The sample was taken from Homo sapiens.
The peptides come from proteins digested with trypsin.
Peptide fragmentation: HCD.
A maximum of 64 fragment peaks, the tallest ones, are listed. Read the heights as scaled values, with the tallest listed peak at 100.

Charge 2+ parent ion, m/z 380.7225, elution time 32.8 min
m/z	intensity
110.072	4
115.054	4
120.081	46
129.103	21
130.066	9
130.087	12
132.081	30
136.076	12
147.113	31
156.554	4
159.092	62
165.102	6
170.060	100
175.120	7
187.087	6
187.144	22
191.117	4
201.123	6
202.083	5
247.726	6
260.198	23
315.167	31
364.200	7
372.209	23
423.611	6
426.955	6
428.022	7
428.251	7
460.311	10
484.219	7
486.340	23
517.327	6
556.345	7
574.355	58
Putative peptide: WNSLLK, probability 50%; WNSLIK, probability 50%
Leucine and isoleucine cannot be told apart here.
Measured neutral mass: 759.430 Da
Identified fragments (best match):
ion	m/z
y1-H2O	129.103
y1-NH3	130.087
y1	147.113
immonium W	159.092
y2	260.198
internal NSL	315.167
parent-NH3(2+)	372.209
internal NSLL	428.251
y4	460.311
b4-NH3	484.219
y5-H2O	556.345
y5	574.355